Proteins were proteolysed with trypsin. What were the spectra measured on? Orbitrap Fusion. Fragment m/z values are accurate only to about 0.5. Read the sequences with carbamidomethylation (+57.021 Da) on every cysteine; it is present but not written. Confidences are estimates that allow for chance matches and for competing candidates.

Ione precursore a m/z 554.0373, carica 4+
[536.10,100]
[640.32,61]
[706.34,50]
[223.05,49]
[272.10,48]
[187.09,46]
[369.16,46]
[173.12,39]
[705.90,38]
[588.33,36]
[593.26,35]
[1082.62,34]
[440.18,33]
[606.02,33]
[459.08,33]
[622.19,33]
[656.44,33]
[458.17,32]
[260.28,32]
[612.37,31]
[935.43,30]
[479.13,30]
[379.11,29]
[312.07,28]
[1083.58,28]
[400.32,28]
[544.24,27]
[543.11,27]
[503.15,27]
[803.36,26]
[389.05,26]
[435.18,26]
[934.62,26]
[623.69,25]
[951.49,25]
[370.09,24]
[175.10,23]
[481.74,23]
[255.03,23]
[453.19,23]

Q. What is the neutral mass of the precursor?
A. The expression (m/z − 1.00728) × 4 evaluates to 2212.120 Da.

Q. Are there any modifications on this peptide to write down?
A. No, none to report.

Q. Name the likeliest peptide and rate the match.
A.
- DRPPSSYSLKMESFNTLLK, 99%

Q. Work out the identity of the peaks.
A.
mz,ion
260.28,y2
187.09,y3 2+
588.33,y5
951.49,y8
1082.62,y9
606.02,y10 2+
706.34,y12 2+
272.10,b2
369.16,b3
640.32,b6
803.36,b7
255.03,b2-NH3
1083.58,y9 iso1

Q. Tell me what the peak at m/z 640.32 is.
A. Assignment for m/z 640.32: b6, i.e. the first 6 residues (DRPPSS), charge 1+.

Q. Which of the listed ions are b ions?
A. b2, b3, b6 and b7.

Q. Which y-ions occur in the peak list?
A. y2, y3, y5, y8, y9, y10 and y12.